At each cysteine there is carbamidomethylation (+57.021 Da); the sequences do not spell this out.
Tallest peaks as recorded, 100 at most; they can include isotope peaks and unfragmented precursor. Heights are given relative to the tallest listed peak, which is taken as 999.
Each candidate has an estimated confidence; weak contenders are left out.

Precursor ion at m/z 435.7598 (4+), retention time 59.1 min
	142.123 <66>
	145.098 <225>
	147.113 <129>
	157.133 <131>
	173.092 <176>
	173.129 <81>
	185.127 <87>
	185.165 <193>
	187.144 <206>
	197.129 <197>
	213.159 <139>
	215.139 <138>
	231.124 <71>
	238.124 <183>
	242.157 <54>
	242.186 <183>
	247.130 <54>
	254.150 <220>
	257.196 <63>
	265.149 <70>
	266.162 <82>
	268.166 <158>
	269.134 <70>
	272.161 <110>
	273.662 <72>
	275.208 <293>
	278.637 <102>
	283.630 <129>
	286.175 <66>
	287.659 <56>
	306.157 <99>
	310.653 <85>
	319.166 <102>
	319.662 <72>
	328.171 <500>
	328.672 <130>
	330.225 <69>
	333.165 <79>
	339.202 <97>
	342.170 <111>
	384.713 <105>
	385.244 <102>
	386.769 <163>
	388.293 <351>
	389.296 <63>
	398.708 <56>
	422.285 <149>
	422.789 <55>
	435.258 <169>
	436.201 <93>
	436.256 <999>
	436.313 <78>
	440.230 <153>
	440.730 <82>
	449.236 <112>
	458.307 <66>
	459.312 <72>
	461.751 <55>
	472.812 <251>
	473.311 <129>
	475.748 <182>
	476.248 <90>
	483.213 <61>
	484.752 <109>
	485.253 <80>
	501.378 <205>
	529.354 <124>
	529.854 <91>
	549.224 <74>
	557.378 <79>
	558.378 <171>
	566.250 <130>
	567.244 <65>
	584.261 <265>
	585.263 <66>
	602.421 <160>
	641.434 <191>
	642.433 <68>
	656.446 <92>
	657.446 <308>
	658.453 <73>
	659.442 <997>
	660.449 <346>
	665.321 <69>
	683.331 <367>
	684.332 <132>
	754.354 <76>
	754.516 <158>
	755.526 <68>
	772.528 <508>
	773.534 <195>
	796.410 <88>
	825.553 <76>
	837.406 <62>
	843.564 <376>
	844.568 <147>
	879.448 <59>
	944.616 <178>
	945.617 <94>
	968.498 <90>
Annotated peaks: 659.442 [y6] | 772.528 [y7] | 843.564 [y8] | 683.331 [b6] | 388.293 [y3] | 660.449 [y6 13C] | 275.208 [y2] | 584.261 [b5] | 472.812 [y9(2+)] | 145.098 [int TA-CO] | 254.150 [int LGT-H2O] | 187.144 [int LT-CO] | 501.378 [y4] | 197.129 [int LT-H2O] | 773.534 [y7 13C] | 185.165 [int VL-CO] | 641.434 [y6-H2O] | 242.186 [int LK] | 475.748 [b9-H2O(2+)] | 944.616 [y9] | 173.092 [int TA] | 386.769 [y7(2+)] | 602.421 [y5] | 268.166 [int LTA-H2O] | 754.516 [y7-H2O] | 440.230 [b8-H2O(2+)] | 422.285 [y8(2+)] | 844.568 [y8 13C] | 213.159 [int VL] | 215.139 [int LT] | 684.332 [b6 13C] | 157.133 [int AL-CO] | 566.250 [b5-H2O] | 283.630 [b5-H2O(2+)] | 147.113 [y1] | 473.311 [y9(2+) 13C] | 529.354 [y10(2+)] | 449.236 [b8(2+)] | 342.170 [b6(2+)] | 272.161 [int LGT] | 484.752 [b9(2+)] | 385.244 [int VLTA] | 306.157 [b3-NH3] | 945.617 [y9 13C] | 529.854 [y10(2+) 13C] | 968.498 [b9] | 476.248 [b9-H2O(2+) 13C] | 796.410 [b7] | 185.127 [int AL] | 440.730 [b8-H2O(2+) 13C] | 266.162 [b2] | 485.253 [b9(2+) 13C] | 333.165 [b6-H2O(2+)] | 825.553 [y8-H2O] | 330.225 [y6(2+)] | 665.321 [b6-H2O] | 642.433 [y6-H2O 13C] | 286.175 [int LTA] | 585.263 [b5 13C] | 257.196 [y2-H2O] | 389.296 [y3 13C] | 483.213 [b4] | 879.448 [b8-H2O] | 398.708 [b7(2+)] | 422.789 [y8(2+) 13C]
Rank 1: KHGCTVLTALGTILKK (99%)
Bond coverage: 13 of 15

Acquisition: The sample under study is from Mus musculus. Experimental condition: material: tibialis anterior muscle (pooled); extract: diGly (K-ε-GG) ubiquitin remnant peptide enrichment. The peptides come from proteins digested with trypsin. MS instrument: Orbitrap Fusion Lumos | fragmentation: HCD.